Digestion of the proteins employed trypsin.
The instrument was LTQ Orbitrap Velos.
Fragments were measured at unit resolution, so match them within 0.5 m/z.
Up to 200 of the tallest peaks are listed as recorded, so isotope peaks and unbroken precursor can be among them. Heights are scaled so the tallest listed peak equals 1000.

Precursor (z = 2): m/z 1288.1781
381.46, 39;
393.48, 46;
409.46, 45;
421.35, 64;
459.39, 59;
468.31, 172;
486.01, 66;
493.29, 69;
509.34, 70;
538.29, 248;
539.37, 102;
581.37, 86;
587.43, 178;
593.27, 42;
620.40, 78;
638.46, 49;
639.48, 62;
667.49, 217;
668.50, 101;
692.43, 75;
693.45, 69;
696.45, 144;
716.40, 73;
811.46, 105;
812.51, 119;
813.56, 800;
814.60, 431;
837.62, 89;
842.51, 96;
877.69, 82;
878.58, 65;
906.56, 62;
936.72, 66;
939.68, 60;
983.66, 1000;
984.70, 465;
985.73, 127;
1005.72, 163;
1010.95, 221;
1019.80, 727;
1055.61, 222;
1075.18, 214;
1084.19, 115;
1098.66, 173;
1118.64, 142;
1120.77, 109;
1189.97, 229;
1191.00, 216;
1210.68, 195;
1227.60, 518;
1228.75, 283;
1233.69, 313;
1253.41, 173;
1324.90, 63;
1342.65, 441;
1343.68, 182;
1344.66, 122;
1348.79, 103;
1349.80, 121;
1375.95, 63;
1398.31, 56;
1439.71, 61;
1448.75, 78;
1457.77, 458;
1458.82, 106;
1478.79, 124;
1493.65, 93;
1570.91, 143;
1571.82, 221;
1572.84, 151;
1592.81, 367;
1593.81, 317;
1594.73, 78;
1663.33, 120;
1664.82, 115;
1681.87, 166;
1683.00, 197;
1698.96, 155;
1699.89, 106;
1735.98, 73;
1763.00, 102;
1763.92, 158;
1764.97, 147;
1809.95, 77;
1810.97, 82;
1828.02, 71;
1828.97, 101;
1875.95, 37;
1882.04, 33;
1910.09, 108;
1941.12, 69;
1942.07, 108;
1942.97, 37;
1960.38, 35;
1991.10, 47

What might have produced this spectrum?
PVIVEPLEQLDDEDGLPEKLAQK
Match confidence: 0.99

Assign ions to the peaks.
ion	m/z
a4	381.46
b4	409.46
y4	459.39
b5	538.29
b5 M+1	539.37
y5	587.43
y6	716.40
y7	813.56
y7 M+1	814.60
b8	877.69
y9	983.66
y9 M+1	984.70
b9	1005.72
y18^2	1019.80
y19-H2O^2	1075.18
y19^2	1084.19
y10	1098.66
b10	1118.64
y11-NH3	1210.68
y11	1227.60
y11 M+1	1228.75
b11	1233.69
y12	1342.65
y12 M+1	1343.68
b12	1348.79
y13-H2O	1439.71
y13	1457.77
y13 M+1	1458.82
y14	1570.91
b14	1592.81
b14 M+1	1593.81
y15-NH3	1681.87
y15-NH3 M+1	1683.00
y15	1698.96
y15 M+1	1699.89
b16	1763.00
y16-H2O	1809.95
y16-H2O M+1	1810.97
y16	1828.02
y17	1941.12

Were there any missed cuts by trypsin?
1, on the C-terminal side of K19.